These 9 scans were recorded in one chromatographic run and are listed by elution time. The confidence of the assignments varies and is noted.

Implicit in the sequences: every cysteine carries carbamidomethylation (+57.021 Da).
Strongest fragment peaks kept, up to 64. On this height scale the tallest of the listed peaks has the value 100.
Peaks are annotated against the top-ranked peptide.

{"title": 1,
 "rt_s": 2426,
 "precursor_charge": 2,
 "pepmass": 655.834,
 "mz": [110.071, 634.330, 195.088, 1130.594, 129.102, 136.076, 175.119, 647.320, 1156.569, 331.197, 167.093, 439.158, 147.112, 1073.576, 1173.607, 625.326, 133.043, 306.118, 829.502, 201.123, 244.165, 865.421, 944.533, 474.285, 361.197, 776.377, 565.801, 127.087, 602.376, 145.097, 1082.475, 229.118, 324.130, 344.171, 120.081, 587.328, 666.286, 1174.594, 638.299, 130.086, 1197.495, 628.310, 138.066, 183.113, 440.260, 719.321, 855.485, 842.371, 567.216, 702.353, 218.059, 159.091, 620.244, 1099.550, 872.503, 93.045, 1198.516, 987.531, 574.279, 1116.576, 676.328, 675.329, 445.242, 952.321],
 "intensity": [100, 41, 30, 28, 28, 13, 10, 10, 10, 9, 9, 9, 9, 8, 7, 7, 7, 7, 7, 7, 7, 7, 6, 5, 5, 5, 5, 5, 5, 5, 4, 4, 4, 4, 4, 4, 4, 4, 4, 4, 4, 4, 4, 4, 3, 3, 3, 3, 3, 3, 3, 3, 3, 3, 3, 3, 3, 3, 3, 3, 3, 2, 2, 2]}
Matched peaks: 175.119 y1, 361.197 y2, 474.285 y3, 872.503 y6, 987.531 y7, 1116.576 y8, 1173.607 y9, 195.088 b2, 324.130 b3, 439.158 b4, 567.216 b5, 666.286 b6, 344.171 y2-NH3, 855.485 y6-NH3, 1099.550 y8-NH3, 1156.569 y9-NH3, 306.118 b3-H2O, 167.093 a2, 647.320 prec-NH3(2+), 110.071 Imm-H, 159.091 Imm-W
Match: HGEDQVK[Carbamyl]IWR
ID confidence: 0.85

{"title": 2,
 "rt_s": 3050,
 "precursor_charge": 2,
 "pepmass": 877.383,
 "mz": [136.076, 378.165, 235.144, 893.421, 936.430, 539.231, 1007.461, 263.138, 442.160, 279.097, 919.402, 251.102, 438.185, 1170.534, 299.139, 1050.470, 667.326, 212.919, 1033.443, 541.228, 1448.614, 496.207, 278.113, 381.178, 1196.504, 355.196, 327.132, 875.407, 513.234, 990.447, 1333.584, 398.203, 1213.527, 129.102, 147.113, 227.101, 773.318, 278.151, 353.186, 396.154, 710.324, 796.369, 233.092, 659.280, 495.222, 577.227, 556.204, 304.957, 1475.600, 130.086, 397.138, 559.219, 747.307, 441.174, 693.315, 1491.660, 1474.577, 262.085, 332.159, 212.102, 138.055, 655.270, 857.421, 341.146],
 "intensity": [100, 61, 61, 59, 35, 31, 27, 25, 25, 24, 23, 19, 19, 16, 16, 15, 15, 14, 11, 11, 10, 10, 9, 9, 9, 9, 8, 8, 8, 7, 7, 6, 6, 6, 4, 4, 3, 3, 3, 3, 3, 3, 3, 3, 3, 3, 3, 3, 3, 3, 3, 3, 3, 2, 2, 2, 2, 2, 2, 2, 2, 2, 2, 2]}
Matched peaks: -
Match: no peptide assigned

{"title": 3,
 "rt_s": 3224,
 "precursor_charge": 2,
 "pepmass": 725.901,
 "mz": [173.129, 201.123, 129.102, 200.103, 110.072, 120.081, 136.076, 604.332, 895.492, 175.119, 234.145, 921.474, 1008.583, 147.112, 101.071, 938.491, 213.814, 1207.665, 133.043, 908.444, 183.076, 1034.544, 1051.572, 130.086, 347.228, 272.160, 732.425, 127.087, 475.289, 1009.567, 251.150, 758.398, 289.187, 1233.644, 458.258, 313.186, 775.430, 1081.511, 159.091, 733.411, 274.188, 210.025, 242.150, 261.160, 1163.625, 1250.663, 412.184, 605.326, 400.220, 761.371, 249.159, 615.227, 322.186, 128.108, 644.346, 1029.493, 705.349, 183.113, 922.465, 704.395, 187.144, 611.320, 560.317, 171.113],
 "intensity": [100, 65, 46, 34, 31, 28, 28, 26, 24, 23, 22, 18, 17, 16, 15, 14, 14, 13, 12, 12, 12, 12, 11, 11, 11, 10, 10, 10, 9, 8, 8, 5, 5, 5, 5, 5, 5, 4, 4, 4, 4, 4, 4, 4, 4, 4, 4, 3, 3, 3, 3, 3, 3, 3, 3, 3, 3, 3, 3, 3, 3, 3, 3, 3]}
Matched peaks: 147.112 y1, 234.145 y2, 347.228 y3, 475.289 y4, 604.332 y5, 775.430 y6, 938.491 y7, 1051.572 y8, 1250.663 y10, 201.123 b2, 272.160 b3, 400.220 b4, 129.102 y1-H2O, 130.086 y1-NH3, 458.258 y4-NH3, 758.398 y6-NH3, 921.474 y7-NH3, 1034.544 y8-NH3, 1233.644 y10-NH3, 183.113 b2-H2O, 173.129 a2, 171.113 internal VA, 200.103 internal AQ, 242.150 internal QL, 313.186 internal AQL, 101.071 Imm-Q, 136.076 Imm-Y
Match: TVAQLYK[Carbamyl]EQLSK
ID confidence: 0.90

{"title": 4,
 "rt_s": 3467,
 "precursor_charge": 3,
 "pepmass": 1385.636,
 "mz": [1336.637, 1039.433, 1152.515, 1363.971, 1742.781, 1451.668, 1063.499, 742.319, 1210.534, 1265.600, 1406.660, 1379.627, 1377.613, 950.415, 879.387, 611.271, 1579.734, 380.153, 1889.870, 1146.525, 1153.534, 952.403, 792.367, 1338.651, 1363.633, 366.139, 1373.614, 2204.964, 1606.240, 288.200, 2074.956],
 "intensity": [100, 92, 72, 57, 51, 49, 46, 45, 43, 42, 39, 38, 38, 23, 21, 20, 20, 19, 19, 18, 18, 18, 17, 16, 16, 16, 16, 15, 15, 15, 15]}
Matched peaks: 288.200 y2, 792.367 y7, 952.403 y8, 1039.433 y9, 1152.515 y10, 1265.600 y11, 1336.637 y12, 1451.668 y13, 1579.734 y14, 1742.781 y15, 1889.870 y16, 2074.956 y18, 611.271 b6, 742.319 b7, 879.387 b8, 950.415 b9, 1063.499 b10, 1210.534 b11, 1379.627 y24-NH3(2+), 1363.633 prec-CH4SO(3+), 1363.971 prec-CH4SO(3+)+i
Match: HSSVEAMHAIM[Oxidation]PAKDAEKENAFYQDALLSCGSEACLR with an M+2 precursor
ID confidence: 0.95

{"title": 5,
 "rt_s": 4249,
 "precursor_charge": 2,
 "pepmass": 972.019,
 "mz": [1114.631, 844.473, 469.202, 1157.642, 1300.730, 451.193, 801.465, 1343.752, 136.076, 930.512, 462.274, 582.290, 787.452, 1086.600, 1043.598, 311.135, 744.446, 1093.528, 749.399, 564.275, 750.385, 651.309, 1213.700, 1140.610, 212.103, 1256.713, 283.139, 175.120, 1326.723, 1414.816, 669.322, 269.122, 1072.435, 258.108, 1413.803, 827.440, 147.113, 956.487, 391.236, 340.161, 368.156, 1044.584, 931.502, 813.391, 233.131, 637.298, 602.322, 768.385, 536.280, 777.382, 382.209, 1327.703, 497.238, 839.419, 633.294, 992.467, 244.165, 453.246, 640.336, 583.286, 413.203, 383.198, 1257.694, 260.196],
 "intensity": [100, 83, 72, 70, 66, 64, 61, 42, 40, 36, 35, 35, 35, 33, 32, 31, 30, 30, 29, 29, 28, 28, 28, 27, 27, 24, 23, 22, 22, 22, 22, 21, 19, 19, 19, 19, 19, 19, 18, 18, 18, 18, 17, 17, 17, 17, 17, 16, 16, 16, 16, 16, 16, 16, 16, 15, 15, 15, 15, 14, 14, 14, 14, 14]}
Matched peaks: -
Match: unknown

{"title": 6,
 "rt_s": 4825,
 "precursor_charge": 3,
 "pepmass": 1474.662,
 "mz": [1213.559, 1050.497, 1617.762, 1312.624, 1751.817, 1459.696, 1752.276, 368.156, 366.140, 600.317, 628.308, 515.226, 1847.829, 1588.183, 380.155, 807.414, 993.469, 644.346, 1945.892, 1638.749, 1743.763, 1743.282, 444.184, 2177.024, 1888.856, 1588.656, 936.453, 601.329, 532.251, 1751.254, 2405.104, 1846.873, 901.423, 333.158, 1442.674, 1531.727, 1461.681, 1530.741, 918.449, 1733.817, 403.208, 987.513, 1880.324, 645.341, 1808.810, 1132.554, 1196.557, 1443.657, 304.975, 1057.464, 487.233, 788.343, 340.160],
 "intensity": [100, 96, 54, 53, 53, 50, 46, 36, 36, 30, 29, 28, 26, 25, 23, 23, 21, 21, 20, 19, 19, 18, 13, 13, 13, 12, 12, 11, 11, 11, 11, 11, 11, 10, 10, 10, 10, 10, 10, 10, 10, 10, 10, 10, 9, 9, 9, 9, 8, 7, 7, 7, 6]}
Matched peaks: 403.208 y3, 644.346 y5, 807.414 y6, 936.453 y7, 993.469 y8, 1050.497 y9, 1213.559 y10, 1312.624 y11, 1459.696 y12, 1530.741 y13, 1617.762 y14, 1847.829 y16, 1588.183 y27(2+), 532.251 b6, 645.341 b7, 918.449 b9, 1442.674 y12-NH3, 368.156 b5-NH3, 515.226 b6-NH3, 628.308 b7-NH3, 788.343 b8-NH3, 901.423 b9-NH3, 333.158 internal ANF
Match: GAAANFLCLPETPEWGHYNDETVN[Deamidated]DSAFVYGGEYQLNNR with an M+2 precursor
ID confidence: 0.55
Also possible: GAAANFLCLPETPEWGHYN[Deamidated]DETVNDSAFVYGGEYQLNNR with an M+2 precursor (0.25); GAAANFLCLPETPEWGHYNDETVNDSAFVYGGEYQLNNR with an M+3 precursor (0.10)

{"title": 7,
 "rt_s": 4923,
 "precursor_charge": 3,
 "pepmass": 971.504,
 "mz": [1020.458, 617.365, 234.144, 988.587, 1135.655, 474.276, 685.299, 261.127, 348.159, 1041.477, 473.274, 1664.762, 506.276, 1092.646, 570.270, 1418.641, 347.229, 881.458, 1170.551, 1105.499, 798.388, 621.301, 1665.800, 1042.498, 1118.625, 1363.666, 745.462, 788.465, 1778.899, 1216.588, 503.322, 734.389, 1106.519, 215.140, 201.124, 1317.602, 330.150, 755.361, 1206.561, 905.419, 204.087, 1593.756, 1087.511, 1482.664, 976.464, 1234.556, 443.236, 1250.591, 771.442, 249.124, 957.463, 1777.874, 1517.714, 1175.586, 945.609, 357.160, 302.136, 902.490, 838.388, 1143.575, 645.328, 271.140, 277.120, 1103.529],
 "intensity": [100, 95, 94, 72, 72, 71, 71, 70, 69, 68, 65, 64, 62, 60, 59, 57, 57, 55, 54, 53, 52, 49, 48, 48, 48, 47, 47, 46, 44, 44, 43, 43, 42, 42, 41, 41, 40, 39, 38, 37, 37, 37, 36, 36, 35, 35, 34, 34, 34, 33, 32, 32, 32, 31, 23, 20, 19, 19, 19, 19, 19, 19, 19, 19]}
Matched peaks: 234.144 y2, 347.229 y3, 503.322 y5, 617.365 y6, 788.465 y7, 988.587 y9, 1135.655 y10, 215.140 b2, 1020.458 b8, 1216.588 b10, 1363.666 b11, 1593.756 b13, 1664.762 b14, 1777.874 b15, 771.442 y7-NH3, 1118.625 y10-NH3, 357.160 b3-H2O, 271.140 internal NGV, 302.136 internal TEA, 645.328 internal PVFTEA
Match: ITCDCITRPVFTEAIFSLK[Carbamyl]NGVISK
ID confidence: 0.90

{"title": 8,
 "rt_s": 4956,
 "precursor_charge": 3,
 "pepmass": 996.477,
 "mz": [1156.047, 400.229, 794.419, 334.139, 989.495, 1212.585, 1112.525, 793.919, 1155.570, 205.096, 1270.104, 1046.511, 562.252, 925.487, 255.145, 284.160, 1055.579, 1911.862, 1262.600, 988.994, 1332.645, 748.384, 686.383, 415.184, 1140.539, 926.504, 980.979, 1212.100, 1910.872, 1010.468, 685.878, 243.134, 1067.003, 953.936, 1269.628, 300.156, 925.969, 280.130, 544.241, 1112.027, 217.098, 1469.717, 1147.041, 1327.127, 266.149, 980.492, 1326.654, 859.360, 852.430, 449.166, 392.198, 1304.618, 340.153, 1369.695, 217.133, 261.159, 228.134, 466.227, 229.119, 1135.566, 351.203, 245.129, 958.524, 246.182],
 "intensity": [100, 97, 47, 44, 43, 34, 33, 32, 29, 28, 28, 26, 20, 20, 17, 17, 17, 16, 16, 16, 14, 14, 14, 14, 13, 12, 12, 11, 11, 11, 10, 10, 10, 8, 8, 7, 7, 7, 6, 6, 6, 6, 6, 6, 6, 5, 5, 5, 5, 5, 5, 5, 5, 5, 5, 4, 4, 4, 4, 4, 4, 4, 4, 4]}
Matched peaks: 400.229 y4, 685.878 y13(2+), 793.919 y15(2+), 988.994 y18(2+), 1046.511 y19(2+), 1112.027 y20(2+), 1212.100 y22(2+), 205.096 b2, 334.139 b3, 562.252 b5, 255.145 y2-NH3, 980.492 y18-NH3(2+), 1147.041 y21-NH3(2+), 544.241 b5-H2O, 300.156 internal GEL, 415.184 internal GELD, 686.383 y13(2+)+i, 794.419 y15(2+)+i, 989.495 y18(2+)+i, 1112.525 y20(2+)+i
Match: FGELDISMDQFDSEAFARPLSLDGAPR with an M+3 precursor
ID confidence: 0.75
Also possible: FGELDISMDQ[Deamidated]FDSEAFARPLSLDGAPR with an M+2 precursor (0.15)

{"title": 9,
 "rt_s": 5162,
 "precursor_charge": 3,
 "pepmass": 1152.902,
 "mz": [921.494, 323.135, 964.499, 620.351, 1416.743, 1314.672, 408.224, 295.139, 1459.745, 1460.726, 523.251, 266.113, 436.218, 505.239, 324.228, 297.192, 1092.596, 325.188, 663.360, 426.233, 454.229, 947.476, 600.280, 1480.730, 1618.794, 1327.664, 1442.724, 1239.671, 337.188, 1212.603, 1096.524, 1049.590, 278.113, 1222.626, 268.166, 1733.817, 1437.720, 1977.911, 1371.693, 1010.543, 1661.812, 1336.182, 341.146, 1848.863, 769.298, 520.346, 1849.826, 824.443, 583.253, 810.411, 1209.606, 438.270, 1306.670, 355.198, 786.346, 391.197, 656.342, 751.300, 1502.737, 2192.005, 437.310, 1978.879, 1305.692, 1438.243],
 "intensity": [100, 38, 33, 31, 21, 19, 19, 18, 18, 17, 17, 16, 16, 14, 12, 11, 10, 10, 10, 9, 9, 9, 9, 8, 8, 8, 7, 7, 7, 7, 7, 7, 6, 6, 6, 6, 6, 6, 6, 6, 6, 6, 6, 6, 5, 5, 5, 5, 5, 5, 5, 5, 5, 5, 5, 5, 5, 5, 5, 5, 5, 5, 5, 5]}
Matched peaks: -
Match: unknown

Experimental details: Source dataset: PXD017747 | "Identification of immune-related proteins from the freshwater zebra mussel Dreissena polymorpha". Sample organism: Dreissena polymorpha. Cleaved with trypsin. The experiment used Q Exactive HF as its mass spectrometer.